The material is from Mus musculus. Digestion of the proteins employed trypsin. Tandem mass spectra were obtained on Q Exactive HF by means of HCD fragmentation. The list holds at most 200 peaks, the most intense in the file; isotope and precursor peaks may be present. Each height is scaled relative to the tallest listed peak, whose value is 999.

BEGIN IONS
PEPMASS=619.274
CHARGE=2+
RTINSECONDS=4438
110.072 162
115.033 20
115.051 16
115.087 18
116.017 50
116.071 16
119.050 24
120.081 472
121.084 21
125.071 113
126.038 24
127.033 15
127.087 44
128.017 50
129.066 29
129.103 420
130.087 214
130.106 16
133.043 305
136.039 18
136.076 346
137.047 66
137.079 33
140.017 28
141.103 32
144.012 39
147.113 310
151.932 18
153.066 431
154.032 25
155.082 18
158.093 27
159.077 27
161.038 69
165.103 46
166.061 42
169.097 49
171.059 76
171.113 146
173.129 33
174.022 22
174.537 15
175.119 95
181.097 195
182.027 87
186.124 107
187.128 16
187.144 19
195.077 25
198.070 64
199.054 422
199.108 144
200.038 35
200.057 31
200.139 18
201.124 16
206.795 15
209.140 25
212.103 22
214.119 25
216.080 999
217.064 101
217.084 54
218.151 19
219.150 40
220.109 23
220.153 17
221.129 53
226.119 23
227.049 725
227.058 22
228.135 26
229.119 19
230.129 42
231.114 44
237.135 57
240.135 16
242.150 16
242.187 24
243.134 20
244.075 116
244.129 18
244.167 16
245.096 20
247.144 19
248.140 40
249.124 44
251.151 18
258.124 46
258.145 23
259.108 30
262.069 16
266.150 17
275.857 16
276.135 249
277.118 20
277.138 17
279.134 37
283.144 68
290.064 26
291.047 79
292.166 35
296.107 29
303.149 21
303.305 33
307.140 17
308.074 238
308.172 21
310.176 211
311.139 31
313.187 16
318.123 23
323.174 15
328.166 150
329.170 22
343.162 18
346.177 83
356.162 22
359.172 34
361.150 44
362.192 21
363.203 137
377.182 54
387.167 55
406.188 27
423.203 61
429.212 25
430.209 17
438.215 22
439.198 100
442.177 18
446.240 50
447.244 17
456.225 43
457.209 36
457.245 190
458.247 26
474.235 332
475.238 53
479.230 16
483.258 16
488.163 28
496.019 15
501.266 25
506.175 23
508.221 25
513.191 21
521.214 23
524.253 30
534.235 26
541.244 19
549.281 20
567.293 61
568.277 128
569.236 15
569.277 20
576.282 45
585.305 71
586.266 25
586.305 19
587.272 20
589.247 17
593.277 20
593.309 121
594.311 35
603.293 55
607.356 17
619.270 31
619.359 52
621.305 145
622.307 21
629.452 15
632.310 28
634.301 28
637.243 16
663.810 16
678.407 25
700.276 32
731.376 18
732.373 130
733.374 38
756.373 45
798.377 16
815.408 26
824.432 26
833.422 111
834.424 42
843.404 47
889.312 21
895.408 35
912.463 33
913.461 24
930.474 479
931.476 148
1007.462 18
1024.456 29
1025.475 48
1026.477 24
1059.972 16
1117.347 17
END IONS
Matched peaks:
  147.113 y1
  310.176 y2
  457.245 y3
  585.305 y4
  732.373 y5
  833.422 y6
  930.474 y7
  308.074 b2
  506.175 b4
  129.103 y1-H2O
  130.087 y1-NH3
  292.166 y2-H2O
  567.293 y4-H2O
  568.277 y4-NH3
  815.408 y6-H2O
  912.463 y7-H2O
  244.075 b2-CH4SO
  290.064 b2-H2O
  442.177 b4-CH4SO
  488.163 b4-H2O
  589.247 b5-CH4SO
  133.043 a1
  587.272 precursor-CH4SO++
  619.270 precursor++
  328.166 internal PTF-H2O
  346.177 internal PTF
  359.172 internal TFQ-H2O
  377.182 internal TFQ
  423.203 internal FQF
  439.198 internal QFY
  474.235 internal PTFQ
  524.253 internal TFQF
  586.266 internal FQFY
  621.305 internal PTFQF
  120.081 imm F
  136.076 imm Y
  121.084 imm F isotope
  130.106 y1-H2O isotope
  137.079 imm Y isotope
  329.170 internal PTF-H2O isotope
  458.247 y3 isotope
  475.238 internal PTFQ isotope
  569.277 y4-NH3 isotope
  586.305 y4 isotope
  622.307 internal PTFQF isotope
  733.374 y5 isotope
  834.424 y6 isotope
  913.461 y7-H2O isotope
  931.476 y7 isotope
Suggested sequence: C(cam)M(ox)PTFQFYK (almost certain)
Mods: carbamidomethylation on C1 and oxidation on M2
Theoretical neutral mass: 1236.5308 Da
Intensity explained: 41%
Cleavages seen: 7 of 8
Residues whose order the peaks leave open: C1-M2